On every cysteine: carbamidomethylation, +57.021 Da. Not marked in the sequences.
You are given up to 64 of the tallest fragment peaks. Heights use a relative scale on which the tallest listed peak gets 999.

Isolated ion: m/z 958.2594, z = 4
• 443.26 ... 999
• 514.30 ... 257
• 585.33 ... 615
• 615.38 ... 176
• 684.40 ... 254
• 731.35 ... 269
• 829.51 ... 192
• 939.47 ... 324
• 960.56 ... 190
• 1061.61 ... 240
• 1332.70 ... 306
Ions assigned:
y(4): 443.26
y(5) +A: 514.30
y(6) +A: 585.33
y(7) +V: 684.40
y(13): 1332.70
b(7): 731.35
Best match: SVTSDLQPYLQTLPVTAEIDNVLGIDYSLVAAPQAK (60%)
Neutral mass: 3829.008 Da

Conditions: Proteins were cut into peptides with trypsin. Tandem mass spectra were obtained on Q Exactive Plus.